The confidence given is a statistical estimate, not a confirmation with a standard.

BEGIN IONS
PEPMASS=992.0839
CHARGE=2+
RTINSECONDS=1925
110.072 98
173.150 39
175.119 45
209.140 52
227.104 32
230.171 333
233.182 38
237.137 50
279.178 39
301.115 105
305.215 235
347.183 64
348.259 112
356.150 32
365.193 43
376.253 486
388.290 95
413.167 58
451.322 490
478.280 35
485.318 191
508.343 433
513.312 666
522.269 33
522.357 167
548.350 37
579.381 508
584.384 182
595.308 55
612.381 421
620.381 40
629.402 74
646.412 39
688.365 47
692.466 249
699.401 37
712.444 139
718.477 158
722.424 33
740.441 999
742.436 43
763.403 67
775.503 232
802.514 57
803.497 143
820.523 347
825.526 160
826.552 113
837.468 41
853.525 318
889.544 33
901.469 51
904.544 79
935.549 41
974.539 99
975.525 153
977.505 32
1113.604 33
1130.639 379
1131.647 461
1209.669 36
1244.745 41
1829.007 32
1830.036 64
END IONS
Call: (tmtpro)-AHVQIPEEGPIGK(tmtpro) [0.99]
PTMs: a TMTpro tag on the N-terminus and a TMTpro tag on K13
Calculated monoisotopic mass: 1982.1446 Da
Intensity explained: 65%
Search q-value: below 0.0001
Protein: Protein piccolo (Pclo, Q9QYX7)
Residues: 1204-1216
Measured neutral mass: 1982.153 Da
Assignments: 110.07: H immonium; 209.14: int. HV-CO; 227.10: int. PE; 237.14: int. HV; 305.22: intact tag; 348.26: a1; 365.19: int. HVQ; 376.25: b1; 413.17: int. PEEG; 451.32: y1; 478.28: int. HVQI; 485.32: a2; 508.34: y2; 513.31: b2; 584.38: a3; 612.38: b3; 712.44: a4; 718.48: y4; 722.42: b4-H2O; 740.44: b4; 775.50: y5; 825.53: a5; 853.53: b5; 904.54: y6; 1130.64: y8; 1131.65: y8 13C

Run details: The sample was obtained from Mus musculus. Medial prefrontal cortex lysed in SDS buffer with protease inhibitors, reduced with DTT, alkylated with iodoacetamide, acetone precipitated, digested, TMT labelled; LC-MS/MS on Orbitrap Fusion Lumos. Conditions of this sample: material: medial prefrontal cortex. The peptides come from proteins digested with trypsin. The instrument was Orbitrap Fusion Lumos.